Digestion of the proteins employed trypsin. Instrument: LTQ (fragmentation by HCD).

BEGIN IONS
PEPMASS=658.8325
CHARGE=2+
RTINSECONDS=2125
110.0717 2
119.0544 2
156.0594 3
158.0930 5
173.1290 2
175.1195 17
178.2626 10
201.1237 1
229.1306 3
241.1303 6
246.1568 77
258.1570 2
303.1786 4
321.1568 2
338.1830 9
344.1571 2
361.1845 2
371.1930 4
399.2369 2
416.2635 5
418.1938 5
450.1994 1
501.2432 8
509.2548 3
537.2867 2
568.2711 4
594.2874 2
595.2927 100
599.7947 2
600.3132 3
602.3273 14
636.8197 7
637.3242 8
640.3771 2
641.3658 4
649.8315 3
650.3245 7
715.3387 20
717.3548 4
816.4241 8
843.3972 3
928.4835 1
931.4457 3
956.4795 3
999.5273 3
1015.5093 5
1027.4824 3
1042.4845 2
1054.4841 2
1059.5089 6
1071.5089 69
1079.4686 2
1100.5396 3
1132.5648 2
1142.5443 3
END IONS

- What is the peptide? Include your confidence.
  1. TRQDVDQIDAR 0.99

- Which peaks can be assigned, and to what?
  y1 +R	175.1195
y2 +A	246.1568
y3 +D	361.1845
y5 +QI	602.3273
y6 +D	717.3548
y7 +V	816.4241
y8 +D	931.4457
y9 +Q	1059.5089
b2 +TR	258.1570
b4 +QD	501.2432
b5 +V	600.3132
b6 +D	715.3387
b7 +Q	843.3972
b8 +I	956.4795
b9 +D	1071.5089
b10 +A	1142.5443
y1-NH3	158.0930
y2-NH3	229.1306
y3-NH3	344.1571
y9-NH3	1042.4845
y10-NH3^2	599.7947
b2-NH3	241.1303
b9-NH3	1054.4841
a8	928.4835
precursor-H2O^2	649.8315
precursor-NH3^2	650.3245

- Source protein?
  Acetyltransferase protein (RHE_CH04064, Q2K2X9), residues 152 to 162.